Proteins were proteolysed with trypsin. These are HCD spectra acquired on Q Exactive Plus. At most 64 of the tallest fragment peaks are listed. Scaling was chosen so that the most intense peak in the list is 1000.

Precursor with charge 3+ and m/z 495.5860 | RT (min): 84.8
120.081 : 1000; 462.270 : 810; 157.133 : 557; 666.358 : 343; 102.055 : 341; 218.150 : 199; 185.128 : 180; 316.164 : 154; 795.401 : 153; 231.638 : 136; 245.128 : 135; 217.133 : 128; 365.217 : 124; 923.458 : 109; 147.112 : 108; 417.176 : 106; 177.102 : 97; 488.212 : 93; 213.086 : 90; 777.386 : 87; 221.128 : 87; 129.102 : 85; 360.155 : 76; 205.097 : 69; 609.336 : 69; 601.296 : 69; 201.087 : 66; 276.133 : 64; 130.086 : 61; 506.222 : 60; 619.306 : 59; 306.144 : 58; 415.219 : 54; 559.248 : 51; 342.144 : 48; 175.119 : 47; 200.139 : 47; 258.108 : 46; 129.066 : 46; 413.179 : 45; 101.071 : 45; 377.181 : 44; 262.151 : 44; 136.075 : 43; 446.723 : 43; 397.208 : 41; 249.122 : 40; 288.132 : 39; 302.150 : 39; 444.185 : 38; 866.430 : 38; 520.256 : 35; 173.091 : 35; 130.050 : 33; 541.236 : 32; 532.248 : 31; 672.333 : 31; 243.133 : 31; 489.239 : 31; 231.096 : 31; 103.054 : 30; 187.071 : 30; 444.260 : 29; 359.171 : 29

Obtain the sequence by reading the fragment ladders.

The precursor has m/z 495.5860 and charge 3+, which gives a neutral mass of 1483.736 Da.

y-ion series, C-terminus onward, starting at 19.018 (water plus a proton):
y1 147.112: +128.094 = K
y2 218.150: +71.038 = A
y3 365.217: +147.067 = F
y4 462.270: +97.053 = P
y5 609.336: +147.066 = F
y6 666.358: +57.022 = G
y7 795.401: +129.043 = E
y8 866.430: +71.029 = A
y9 923.458: +57.028 = G
End of the y ladder to MH+: 561.29 = a gap, not read here

b series, reading in from the N-terminus, initial value a proton (1.007):
b2 185.128: +184.121 = a gap consistent with A + L/I
b4 415.219: +230.091 = a gap consistent with E + T, or M + V
b6 619.306: +204.087 = a gap consistent with F + G

The complement of y 923.458 lies 147.07 from b 415.219: F

Partial sequence: {184.121}{230.091}FGAEGFPFAK.

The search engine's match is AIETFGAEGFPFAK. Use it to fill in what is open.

184.121 Da is AI, whose residues add up to 184.121.
230.091 Da is ET, whose residues add up to 230.090.
The whole peptide comes to 1483.735 Da, against 1483.736 measured.

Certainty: near certain
Annotated peaks: 101.071 is int GA-CO, 102.055 is imm. E, 120.081 is imm. F, 129.066 is int GA, 129.102 is y(1)-H2O, 130.086 is y(1)-NH3, 147.112 is y(1), 157.133 is a(2), 173.091 is int AE-CO, 177.102 is int FG-CO, 185.128 is b(2), 187.071 is int EG, 200.139 is y(2)-H2O, 201.087 is int AE, 205.097 is int FG, 213.086 is int ET-H2O, 217.133 is int FP-CO, 218.150 is y(2), 221.128 is int TF-CO, 231.096 is int ET, 231.638 is y(4)++, 243.133 is int IE, 245.128 is int FP, 249.122 is int TF, 258.108 is int GAE, 276.133 is int FGA, 288.132 is int TFG-H2O, 302.150 is int GFP, 306.144 is int TFG, 316.164 is int PFA, 365.217 is y(3), 377.181 is int TFGA, 397.208 is b(4)-H2O, 415.219 is b(4), 444.260 is y(4)-H2O, 462.270 is y(4), 601.296 is b(6)-H2O, 609.336 is y(5), 619.306 is b(6), 666.358 is y(6), 672.333 is b(7)-H2O, 777.386 is y(7)-H2O, 795.401 is y(7), 866.430 is y(8), 923.458 is y(9)